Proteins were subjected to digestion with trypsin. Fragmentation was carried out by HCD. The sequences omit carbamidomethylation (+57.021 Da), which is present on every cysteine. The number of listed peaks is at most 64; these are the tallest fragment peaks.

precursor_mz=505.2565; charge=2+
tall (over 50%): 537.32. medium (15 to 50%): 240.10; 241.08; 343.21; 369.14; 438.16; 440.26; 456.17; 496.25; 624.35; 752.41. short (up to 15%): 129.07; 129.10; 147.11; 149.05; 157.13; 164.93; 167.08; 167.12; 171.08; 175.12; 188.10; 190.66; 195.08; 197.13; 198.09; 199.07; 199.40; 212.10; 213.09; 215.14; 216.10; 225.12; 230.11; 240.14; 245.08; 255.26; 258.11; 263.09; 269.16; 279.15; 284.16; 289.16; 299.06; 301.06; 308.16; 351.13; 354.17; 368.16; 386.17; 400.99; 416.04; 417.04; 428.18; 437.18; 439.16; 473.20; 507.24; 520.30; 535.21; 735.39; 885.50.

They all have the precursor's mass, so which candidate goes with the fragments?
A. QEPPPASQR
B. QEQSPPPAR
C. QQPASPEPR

Answer: B
For the b and y ions, the match counts are 3 for A, 10 for B and 1 for C.

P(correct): 99%
Peak labels:
mz,ion
537.32,y5
624.35,y6
440.26,y4
752.41,y7
240.10,b2-H2O
369.14,b3-NH3
343.21,y3
241.08,b2-NH3
496.25,prec-H2O++
456.17,b4-NH3
258.11,b2
175.12,y1
735.39,y7-NH3
230.11,a2
386.17,b3
198.09,QS-H2O internal
368.16,b3-H2O
188.10,QS-CO internal
269.16,y5++
473.20,b4
216.10,QS internal